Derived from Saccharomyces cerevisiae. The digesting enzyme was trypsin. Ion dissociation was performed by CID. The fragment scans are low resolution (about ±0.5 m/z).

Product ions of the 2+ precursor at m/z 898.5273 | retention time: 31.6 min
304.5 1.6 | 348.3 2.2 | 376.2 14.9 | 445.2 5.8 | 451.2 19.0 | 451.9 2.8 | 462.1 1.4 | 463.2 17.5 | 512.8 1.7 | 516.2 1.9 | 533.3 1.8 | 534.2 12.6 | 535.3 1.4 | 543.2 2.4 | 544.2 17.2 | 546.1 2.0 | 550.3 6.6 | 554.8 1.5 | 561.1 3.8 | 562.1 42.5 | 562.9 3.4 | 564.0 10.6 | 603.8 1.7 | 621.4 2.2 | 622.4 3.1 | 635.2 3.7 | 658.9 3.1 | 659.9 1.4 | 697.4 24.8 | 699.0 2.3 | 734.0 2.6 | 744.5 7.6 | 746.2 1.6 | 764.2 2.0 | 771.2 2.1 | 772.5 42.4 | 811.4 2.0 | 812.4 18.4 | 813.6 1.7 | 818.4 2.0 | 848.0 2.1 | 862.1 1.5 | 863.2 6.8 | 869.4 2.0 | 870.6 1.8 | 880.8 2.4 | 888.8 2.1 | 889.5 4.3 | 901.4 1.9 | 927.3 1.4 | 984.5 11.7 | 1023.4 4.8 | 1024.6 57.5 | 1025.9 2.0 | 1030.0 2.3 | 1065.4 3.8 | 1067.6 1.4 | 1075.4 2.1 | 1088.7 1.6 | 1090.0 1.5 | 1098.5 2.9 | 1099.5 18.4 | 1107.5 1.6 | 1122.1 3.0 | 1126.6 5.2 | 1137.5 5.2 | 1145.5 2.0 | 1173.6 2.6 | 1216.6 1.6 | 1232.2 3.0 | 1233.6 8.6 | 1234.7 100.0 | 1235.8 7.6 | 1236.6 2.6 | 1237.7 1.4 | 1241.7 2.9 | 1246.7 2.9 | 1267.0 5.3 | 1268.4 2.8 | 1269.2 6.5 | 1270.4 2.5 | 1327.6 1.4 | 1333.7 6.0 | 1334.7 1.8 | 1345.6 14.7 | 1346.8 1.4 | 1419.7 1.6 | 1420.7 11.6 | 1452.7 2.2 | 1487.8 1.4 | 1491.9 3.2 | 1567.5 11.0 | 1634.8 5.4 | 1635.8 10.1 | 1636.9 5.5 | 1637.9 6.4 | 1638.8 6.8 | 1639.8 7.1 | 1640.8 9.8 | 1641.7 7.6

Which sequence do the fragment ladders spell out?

The precursor has m/z 898.5273 and charge 2+, which gives a neutral mass of 1795.040 Da.

y ions in order from the C-terminus, measured from water plus a proton (19.018):
y1 451.2: +432.2 = K(+304.21)
y2 550.3: +99.1 = V
y3 697.4: +147.1 = F
y4 812.4: +115.0 = D
y6 1024.6: +212.2 = a gap that may be D + P, or L/I + V (this step gives no order)
y7 1137.5: +112.9 = L/I
y8 1234.7: +97.2 = P
y9 1333.7: +99.0 = V
y10 1420.7: +87.0 = S
End of the y ladder to MH+: 375.3 = A with the terminal +304.21

The b ions, taken from the N-terminus, build up from a proton (1.007):
b1 376.2: +375.2 = A with the terminal +304.21
b2 463.2: +87.0 = S
b3 562.1: +98.9 = V
b5 772.5: +210.4 = a gap that may be L/I + P (this step gives no order)
b6 869.4: +96.9 = P
b7 984.5: +115.1 = D
b8 1099.5: +115.0 = D
b9 1246.7: +147.2 = F
b10 1345.6: +98.9 = V
From the last b ion to the whole peptide (MH+, less water): 432.4 = K(+304.21)

This spectrum was matched to (+304.21)-ASVPIPDDFVK(+304.21), which has a computed mass of 1795.034 Da. The ladders do not distinguish L from I.

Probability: 99%
Matched peaks:
| m/z | ion |
|---|---|
| 1234.7 | y8 |
| 1024.6 | y6 |
| 562.1 | b3 |
| 772.5 | b5 |
| 697.4 | y3 |
| 451.2 | y1 |
| 812.4 | y4 |
| 1099.5 | b8 |
| 463.2 | b2 |
| 544.2 | b3-H2O |
| 376.2 | b1 |
| 1345.6 | b10 |
| 534.2 | a3 |
| 984.5 | b7 |
| 1420.7 | y10 |
| 744.5 | a5 |
| 1235.8 | y8 13C |
| 550.3 | y2 |
| 1333.7 | y9 |
| 445.2 | b2-H2O |
| 1137.5 | y7 |
| 889.5 | prec-H2O++ |
| 1246.7 | b9 |
| 348.3 | a1 |
| 869.4 | b6 |
| 1334.7 | y9 13C |
| 813.6 | y4 13C |